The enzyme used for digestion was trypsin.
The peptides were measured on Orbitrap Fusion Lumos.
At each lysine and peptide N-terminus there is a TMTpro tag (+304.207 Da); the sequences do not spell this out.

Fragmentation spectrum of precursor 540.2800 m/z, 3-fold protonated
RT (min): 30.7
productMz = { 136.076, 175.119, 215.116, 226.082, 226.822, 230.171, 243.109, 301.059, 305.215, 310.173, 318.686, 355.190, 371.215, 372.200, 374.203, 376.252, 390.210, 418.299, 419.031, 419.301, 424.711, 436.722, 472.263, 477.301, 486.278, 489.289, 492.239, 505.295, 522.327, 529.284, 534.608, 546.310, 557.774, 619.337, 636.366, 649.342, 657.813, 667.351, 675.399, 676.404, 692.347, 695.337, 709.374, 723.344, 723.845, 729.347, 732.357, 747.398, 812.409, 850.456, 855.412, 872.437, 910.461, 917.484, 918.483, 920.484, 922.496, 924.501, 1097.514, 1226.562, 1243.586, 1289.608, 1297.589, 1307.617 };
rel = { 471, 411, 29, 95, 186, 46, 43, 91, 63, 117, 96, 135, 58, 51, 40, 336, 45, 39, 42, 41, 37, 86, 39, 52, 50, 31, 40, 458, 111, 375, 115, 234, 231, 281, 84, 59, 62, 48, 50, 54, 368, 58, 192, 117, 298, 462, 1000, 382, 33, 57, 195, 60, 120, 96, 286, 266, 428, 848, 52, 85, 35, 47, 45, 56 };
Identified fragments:
m/z 175.12: y1 +R
m/z 489.29: y4 +TGR
m/z 546.31: y5 +G
m/z 709.37: y6 +Y
m/z 355.19: y6(2+)
m/z 872.44: y7 +Y
m/z 436.72: y7(2+)
m/z 557.77: y9(2+) +NQ
m/z 1243.59: y10 +E
m/z 376.25: b1 +A
m/z 505.30: b2 +E
m/z 619.34: b3 +N
m/z 747.40: b4 +Q
m/z 910.46: b5 +Y
m/z 371.22: y3-17
m/z 472.26: y4-17
m/z 529.28: y5-17
m/z 692.35: y6-17
m/z 855.41: y7-17
m/z 492.24: y8-17(2+)
m/z 1097.51: y9-17
m/z 1226.56: y10-17
m/z 477.30: a2
m/z 534.61: precursor-17(3+)
m/z 215.12: NQ-28 internal
m/z 243.11: NQ internal
m/z 372.20: GTGR internal
m/z 136.08: imm. Y
m/z 305.22: cleaved tag
Sequences that fit: {"AENQYYGTGRR": "99%"}
Molecular formula: C63[13C]7H108N20[15N]2O22
Intensity explained: 48%
Bonds covered: 8 of 10
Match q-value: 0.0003
Observed mass: 1617.818 Da
Order not shown by the fragments: T8-R10